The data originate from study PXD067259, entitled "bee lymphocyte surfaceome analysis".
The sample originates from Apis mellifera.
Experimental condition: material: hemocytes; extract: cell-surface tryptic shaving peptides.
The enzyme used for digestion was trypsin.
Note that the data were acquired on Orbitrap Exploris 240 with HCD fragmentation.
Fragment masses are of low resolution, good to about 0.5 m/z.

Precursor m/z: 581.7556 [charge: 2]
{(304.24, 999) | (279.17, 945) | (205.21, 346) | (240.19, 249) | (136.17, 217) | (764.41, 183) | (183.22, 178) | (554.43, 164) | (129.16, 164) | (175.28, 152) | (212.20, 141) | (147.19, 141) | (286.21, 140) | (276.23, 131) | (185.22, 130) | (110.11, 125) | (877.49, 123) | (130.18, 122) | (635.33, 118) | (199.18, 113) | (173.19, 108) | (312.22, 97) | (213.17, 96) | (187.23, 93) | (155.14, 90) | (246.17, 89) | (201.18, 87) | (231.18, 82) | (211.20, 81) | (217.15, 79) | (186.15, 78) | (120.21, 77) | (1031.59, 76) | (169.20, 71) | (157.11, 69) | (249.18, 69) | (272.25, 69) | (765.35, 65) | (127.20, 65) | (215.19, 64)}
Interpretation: MGPLETDDER, secure, 99%
Monoisotopic mass: 1161.4972 Da | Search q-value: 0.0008 | Protein match: Inactive tyrosine-protein kinase 7 (LOC410685, A0A7M7GZA9) | Species: Apis mellifera | Measured neutral mass: 1161.497 Da
Explained peaks:
y1-H2O+ 157.11
y1+ 175.28
b3+ 286.21
y2+ 304.24
y5+ 635.33
y6+ 764.41
y6+ 13C 765.35
y7+ 877.49
y9+ 1031.59